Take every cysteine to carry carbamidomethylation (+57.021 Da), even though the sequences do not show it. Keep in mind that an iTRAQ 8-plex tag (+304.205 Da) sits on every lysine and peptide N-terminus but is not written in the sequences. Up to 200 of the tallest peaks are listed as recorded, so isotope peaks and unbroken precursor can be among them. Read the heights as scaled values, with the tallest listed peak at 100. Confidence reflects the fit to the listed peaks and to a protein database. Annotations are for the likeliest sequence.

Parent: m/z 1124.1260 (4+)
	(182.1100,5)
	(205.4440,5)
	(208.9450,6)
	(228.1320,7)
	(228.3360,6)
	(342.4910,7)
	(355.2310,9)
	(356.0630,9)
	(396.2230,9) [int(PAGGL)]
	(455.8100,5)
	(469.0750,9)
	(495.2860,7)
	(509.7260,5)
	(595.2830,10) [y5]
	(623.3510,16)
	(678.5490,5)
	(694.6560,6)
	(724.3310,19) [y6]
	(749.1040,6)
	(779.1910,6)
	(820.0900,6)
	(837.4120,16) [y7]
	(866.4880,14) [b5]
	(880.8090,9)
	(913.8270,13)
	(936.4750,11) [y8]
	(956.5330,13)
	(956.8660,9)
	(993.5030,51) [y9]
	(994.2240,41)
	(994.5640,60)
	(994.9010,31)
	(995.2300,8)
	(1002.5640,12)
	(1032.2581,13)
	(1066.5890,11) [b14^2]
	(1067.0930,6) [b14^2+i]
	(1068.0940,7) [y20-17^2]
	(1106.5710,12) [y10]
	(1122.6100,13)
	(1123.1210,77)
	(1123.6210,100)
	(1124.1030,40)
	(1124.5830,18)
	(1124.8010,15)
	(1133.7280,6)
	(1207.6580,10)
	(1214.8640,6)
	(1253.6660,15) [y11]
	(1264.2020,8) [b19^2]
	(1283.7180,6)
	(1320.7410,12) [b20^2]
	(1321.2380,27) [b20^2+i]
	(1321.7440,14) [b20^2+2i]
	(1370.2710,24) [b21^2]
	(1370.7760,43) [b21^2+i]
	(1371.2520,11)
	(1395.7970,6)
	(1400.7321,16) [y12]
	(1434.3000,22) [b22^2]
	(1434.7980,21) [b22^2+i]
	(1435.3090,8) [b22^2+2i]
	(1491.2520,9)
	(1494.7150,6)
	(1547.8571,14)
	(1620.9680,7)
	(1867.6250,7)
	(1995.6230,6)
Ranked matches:
1. TFAEIPNGFAAFKEIPAGGLVQLLFFIGVLESSVM[+15.9949]R | 90%
Chemical formula: C197[13C]14H330N48[15N]2O55S
Bonds covered: 14 of 35
Measured neutral mass: 4492.475 Da
Order not fixed by the main ion series: T1-I5, P6-E14, I15-G19, S32-R36

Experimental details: The sample material stems from Phaeodactylum tricornutum. Sample details: material: cells. The digestion used trypsin. Which instrument? LTQ Orbitrap Velos.